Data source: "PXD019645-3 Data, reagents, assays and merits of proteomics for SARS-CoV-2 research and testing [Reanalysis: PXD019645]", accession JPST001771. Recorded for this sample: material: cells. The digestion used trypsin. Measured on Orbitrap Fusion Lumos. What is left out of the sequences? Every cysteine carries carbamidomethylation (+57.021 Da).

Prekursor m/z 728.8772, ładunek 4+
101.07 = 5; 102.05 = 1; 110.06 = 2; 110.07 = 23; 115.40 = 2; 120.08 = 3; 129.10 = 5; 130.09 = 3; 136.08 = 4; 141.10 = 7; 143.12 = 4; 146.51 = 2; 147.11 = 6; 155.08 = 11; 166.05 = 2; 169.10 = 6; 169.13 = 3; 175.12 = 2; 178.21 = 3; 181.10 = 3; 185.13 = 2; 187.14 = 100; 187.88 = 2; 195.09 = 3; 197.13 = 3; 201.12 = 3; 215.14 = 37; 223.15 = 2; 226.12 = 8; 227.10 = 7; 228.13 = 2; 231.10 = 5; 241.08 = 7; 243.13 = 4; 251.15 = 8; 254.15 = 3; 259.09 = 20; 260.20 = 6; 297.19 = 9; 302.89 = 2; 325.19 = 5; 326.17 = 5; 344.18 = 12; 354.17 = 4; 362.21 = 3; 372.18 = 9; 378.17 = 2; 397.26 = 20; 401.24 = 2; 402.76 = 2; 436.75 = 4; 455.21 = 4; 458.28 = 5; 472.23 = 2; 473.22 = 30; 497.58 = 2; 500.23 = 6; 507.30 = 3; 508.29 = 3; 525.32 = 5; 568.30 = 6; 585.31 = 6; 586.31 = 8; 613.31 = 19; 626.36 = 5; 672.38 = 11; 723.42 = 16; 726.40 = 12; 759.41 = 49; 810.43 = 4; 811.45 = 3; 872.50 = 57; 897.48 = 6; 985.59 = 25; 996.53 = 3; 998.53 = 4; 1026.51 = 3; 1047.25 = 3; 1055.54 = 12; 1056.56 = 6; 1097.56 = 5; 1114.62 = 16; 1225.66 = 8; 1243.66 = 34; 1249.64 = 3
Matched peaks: {"175.12": "y_1", "458.28": "y_4", "626.36": "y_6", "723.42": "y_7", "362.21": "y_7^2+", "897.48": "y_9", "998.53": "y_10", "1055.54": "y_11", "1249.64": "y_13", "169.10": "b_2", "226.12": "b_3", "325.19": "b_4", "141.10": "a_2", "297.19": "a_4", "102.05": "immonium E", "110.07": "immonium H", "120.08": "immonium F"}
First choice: APGVPEFHSSILVTDLGHGTSSPPAPVSR
Certainty: very likely, 90%
Error: -1.1 ppm | Bond coverage: 11 of 28 | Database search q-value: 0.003 | Stretches of unproven order: A1-P2, P5-L16, G17-H18, P24-A25, P26-S28
Probably co-isolated: TIEEIISFQHLK, charge 2, m/z 729.40; its peaks: y_1 147.11, b_2 215.14, y_2 260.20, b_3 344.18, y_3 397.26, b_4 473.22, y_4 525.32, b_5 586.31, y_5 672.38, y_6 759.41, y_7 872.50, y_8 985.59, y_9 1114.62, y_10 1243.66